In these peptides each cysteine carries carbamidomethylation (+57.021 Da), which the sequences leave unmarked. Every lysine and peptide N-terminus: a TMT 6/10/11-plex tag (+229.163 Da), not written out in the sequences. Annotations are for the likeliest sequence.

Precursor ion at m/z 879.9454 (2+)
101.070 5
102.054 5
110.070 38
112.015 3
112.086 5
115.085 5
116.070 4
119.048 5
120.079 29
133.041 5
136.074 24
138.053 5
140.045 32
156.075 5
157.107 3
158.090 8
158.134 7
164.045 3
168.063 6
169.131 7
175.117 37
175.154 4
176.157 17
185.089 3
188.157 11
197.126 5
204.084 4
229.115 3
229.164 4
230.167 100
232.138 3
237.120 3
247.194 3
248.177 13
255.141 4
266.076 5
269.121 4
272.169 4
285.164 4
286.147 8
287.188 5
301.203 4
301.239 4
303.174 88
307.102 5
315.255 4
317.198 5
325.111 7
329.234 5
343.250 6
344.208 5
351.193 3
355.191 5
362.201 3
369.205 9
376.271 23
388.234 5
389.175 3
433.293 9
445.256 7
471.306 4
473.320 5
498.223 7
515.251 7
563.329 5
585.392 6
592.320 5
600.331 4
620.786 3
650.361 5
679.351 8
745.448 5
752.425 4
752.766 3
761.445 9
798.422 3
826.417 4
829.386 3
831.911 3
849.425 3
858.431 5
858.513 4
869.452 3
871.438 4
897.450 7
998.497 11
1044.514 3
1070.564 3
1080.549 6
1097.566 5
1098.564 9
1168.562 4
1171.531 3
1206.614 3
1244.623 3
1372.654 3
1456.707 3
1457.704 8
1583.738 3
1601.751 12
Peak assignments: 101.070 Q immonium; 112.086 R-NH3 immonium; 120.079 F immonium; 157.107 y1-H2O; 158.090 y1-NH3; 175.117 y1; 230.167 whole tag; 285.164 y2-H2O; 286.147 y2-NH3; 287.188 b1; 303.174 y2; 388.234 b2; 445.256 b3; 498.223 y4-NH3; 515.251 y4; 592.320 b4; 679.351 b5; 798.422 a6; 826.417 b6; 871.438 precursor-NH3²⁺; 897.450 b7; 998.497 b8; 1097.566 b9; 1244.623 b10; 1456.707 b12
Suggested sequence: GTGFSFATVFPDQR
Confidence: 99%
Modified residues: only the fixed ones
Chemical formula: C78[13C]4H120N19[15N]O23
Calculated mass: 1757.8940 Da
Mass error: -10.1 ppm
Explained intensity: 44%
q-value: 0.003
Protein: 18 kDa Sin3-associated polypeptide (NEMVEDRAFT_v1g226633, A7RY60)
Position in protein: 80-93
Species: Nematostella vectensis
Residues whose order the peaks leave open: P11-D12

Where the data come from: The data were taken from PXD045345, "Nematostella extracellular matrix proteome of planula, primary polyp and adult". Species sampled: Nematostella vectensis. Conditions of this sample: material: decellularized mesoglea (extracellular matrix). Enzyme used for proteolysis: trypsin. Note that the instrument was Q Exactive.